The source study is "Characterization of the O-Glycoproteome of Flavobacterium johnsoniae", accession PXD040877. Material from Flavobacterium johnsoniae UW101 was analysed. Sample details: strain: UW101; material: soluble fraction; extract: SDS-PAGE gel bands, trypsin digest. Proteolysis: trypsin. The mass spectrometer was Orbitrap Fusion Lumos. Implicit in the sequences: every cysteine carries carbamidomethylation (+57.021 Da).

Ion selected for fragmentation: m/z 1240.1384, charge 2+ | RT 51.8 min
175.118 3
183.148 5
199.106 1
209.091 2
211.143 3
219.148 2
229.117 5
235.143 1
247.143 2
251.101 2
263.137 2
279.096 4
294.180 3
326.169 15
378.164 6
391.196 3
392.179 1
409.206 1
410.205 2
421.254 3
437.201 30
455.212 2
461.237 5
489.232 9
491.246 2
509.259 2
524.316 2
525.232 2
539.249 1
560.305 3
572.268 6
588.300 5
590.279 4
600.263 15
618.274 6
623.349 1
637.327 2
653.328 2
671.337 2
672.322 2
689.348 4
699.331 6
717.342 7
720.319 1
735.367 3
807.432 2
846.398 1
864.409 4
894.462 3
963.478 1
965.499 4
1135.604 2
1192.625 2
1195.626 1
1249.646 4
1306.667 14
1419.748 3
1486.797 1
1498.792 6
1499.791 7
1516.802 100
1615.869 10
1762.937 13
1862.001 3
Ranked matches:
* EPIDYVFVPIGGGGLASGLSEVFR | very high, 99%
Modified residues: none | Elemental formula: C115H175N27O34 | Theoretical neutral mass: 2478.2795 Da | Explained intensity: 90% | Bonds covered: 16 of 23 | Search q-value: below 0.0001 | From protein: L-threonine dehydratase (ilvA, A5FIN1) | Position in protein: 171-194 | Observed mass: 2478.262 Da
What each peak is: 175.118 y1, 421.254 y3, 637.327 y5, 807.432 y7, 894.462 y8, 965.499 y9, 1135.604 y11, 1192.625 y12, 1249.646 y13, 1306.667 y14, 1419.748 y15, 1516.802 y16, 1615.869 y17, 1762.937 y18, 1862.001 y19, 455.212 b4, 618.274 b5, 717.342 b6, 864.409 b7, 963.478 b8, 588.300 y12-NH3(2+), 1498.792 y16-H2O, 209.091 b2-H2O, 437.201 b4-H2O, 600.263 b5-H2O, 699.331 b6-H2O, 846.398 b7-H2O, 199.106 a2, 590.279 a5, 689.348 a6, 183.148 int. PI-CO, 211.143 int. PI, 219.148 int. VF-CO, 229.117 int. ID, 235.143 int. YV-CO, 247.143 int. VF, 251.101 int. DY-CO, 263.137 int. YV, 279.096 int. DY, 326.169 int. PID, 378.164 int. DYV, 392.179 int. IDY, 410.205 int. YVF, 489.232 int. PIDY, 491.246 int. IDYV, 525.232 int. DYVF, 735.367 int. PIDYVF, 1499.791 y16-H2O isotope